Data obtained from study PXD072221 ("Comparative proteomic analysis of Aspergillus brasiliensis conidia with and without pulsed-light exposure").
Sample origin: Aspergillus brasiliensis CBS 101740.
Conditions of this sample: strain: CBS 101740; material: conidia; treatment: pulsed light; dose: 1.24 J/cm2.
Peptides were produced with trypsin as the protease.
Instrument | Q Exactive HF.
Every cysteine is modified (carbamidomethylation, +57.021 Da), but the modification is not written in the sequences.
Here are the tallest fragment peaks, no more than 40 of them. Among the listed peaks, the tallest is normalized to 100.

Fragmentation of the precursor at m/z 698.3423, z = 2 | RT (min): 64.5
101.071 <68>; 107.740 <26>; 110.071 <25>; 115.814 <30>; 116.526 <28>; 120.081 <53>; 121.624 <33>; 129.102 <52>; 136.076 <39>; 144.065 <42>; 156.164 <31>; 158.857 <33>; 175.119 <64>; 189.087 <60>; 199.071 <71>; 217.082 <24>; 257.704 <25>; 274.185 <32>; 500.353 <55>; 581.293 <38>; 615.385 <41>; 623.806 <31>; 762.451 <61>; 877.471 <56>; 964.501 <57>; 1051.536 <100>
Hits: {"DTQSSDFDLIVR": "very high, 99%"}
PTMs: none
Chemical formula: C59H94N16O23
Precursor mass error: +1.6 ppm
Backbone bonds with an ion: 9 of 11
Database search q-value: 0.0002
Peak annotations: {"101.071": "imm Q", "120.081": "imm F", "175.119": "y1", "189.087": "a2", "199.071": "b2-H2O", "217.082": "b2", "274.185": "y2", "500.353": "y4", "581.293": "y10-H2O²⁺", "615.385": "y5", "762.451": "y6", "877.471": "y7", "964.501": "y8", "1051.536": "y9"}